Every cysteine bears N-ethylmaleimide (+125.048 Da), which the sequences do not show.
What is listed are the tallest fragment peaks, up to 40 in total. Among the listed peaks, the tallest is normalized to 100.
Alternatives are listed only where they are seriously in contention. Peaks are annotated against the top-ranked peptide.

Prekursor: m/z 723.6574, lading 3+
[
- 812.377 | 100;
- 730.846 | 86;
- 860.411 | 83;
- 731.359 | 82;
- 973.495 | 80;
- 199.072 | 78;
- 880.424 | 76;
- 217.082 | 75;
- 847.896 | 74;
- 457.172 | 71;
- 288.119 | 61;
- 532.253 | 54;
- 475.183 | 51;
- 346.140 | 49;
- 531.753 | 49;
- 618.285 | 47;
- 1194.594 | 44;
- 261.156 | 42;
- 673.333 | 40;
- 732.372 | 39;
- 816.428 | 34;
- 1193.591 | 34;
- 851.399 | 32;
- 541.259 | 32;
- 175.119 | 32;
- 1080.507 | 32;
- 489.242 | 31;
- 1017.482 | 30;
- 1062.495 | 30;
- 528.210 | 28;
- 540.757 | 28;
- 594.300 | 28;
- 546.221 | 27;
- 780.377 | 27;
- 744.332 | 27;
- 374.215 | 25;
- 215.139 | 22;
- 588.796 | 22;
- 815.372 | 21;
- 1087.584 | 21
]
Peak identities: 261.156 [y2] | 880.424 [y7] | 1017.482 [y8] | 673.333 [y11^2] | 730.846 [y12^2] | 812.377 [y13^2] | 847.896 [y14^2] | 346.140 [b3] | 475.183 [b4] | 546.221 [b5] | 816.428 [y7-CH4SO] | 780.377 [y13-CH4SO^2] | 457.172 [b4-H2O] | 528.210 [b5-H2O] | 288.119 [internal SEA]
Top hit: [-17.0265]-QFSEAYDTNLHPM[+15.9949]EFVNK, 90%
Calculated monoisotopic mass: 2167.9521 Da; Bonds covered: 8 of 17; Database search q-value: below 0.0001; Order not shown by the fragments: Q1-S3, T8-L10, P12-V16, N17-K18

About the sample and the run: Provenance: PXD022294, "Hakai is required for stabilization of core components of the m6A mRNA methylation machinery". The sample was taken from Drosophila melanogaster. S2R+ cells depleted by dsRNA over 6 days, MG132 for 6 h before RIPA lysis; SILAC heavy/light lysates mixed 1:1, in-gel trypsin digestion, C18 StageTips; LC-MS/MS on Q Exactive Plus, MaxQuant quantification. Conditions of this sample: strain: S2R+; material: cells; genotype: control knockdown (lacZ dsRNA). The sample was digested using trypsin. Instrument: Q Exactive Plus; fragmentation: HCD.